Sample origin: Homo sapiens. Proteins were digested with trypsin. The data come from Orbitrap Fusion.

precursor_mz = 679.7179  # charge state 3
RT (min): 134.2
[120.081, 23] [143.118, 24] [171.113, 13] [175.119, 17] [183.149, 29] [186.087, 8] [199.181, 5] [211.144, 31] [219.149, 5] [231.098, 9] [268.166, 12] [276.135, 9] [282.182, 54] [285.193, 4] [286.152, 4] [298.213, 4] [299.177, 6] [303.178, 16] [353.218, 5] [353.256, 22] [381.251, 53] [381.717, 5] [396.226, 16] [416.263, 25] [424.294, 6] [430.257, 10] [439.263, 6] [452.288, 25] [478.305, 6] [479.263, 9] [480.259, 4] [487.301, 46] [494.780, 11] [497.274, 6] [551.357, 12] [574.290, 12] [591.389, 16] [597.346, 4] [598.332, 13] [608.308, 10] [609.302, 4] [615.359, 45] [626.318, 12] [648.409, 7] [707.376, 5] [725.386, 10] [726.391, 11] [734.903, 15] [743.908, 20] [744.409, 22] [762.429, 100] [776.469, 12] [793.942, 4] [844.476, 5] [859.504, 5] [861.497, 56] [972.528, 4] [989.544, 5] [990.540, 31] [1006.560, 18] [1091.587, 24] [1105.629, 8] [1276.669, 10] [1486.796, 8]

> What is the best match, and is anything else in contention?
{"AVPLAVPLGQTEVFQALQR": "very high"}

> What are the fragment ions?
ion	m/z
y6	762.429
y7	861.497
int PLA	282.182
b4	381.251
y4	487.301
y5	615.359
y8	990.540
int PL	211.144
int PL-CO	183.149
b5	452.288
y3	416.263
y9	1091.587
a2	143.118
imm(F)	120.081
a4	353.256
y13 2+ isotope	744.409
y13 2+	743.908
y1	175.119
y2	303.178
int PLAVPL	591.389
int PLGQ	396.226
y13-H2O 2+	734.903
y5-NH3	598.332
b2	171.113
b6	551.357
int PLGQTE	626.318
b3	268.166
y11	1276.669
int TE	231.098
int FQ	276.135
y13	1486.796
int GQ	186.087
b7	648.409
int PLGQT	497.274
a5	424.294
int PLAVP	478.305
y7-NH3	844.476
y6 2+	381.717
y8-H2O	972.528
y2-NH3	286.152

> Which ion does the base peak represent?
Identity of m/z 762.429: y6 - the last 6 residues (FQALQR), charge 1+.

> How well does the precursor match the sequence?
We calculate m/z 679.7212, so the error is -4.9 ppm.

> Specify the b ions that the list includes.
b2, b3, b4, b5, b6 and b7.

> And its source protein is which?
THO complex subunit 6 (THOC6, Q86W42), residues 4 to 22.